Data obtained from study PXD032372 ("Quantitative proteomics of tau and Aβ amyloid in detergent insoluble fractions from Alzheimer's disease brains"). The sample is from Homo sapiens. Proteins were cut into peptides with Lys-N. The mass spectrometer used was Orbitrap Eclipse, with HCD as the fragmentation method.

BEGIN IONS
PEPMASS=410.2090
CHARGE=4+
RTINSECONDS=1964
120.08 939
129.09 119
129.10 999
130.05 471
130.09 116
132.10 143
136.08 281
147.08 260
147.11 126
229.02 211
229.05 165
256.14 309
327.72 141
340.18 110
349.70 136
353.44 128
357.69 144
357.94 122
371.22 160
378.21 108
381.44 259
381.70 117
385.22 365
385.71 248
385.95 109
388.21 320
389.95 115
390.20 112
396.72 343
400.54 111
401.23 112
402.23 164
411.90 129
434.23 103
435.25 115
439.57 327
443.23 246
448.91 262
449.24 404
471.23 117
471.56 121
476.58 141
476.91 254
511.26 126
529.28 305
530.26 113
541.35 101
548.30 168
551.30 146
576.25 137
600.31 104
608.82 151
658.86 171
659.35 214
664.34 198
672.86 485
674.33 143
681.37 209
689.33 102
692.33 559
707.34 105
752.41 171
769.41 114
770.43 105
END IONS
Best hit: KARGDLGAFSRGQM(+15.99)Q, strong
Mods: oxidation on M14 | Share of listed intensity explained: 33% | Bond coverage: 5 of 14 | From protein: Peptidyl-prolyl cis-trans isomerase NIMA-interacting 1 (PIN1, Q13526) | Observed mass: 1636.807 Da | Order not shown by the fragments: K1-G7, F9-G12
Assignments:
imm F 120.08
y1-17 130.05
y1 147.08
b5-17(2+) 256.14
b7(2+) 349.70
b8(2+) 385.22
b13(3+) 448.91
b13(3+) isotope 449.24
b5-17 511.26
b12-17(2+) 600.31
b12(2+) 608.82
b13-17(2+) 664.34
b13(2+) 672.86
b7-17 681.37
b8-17 752.41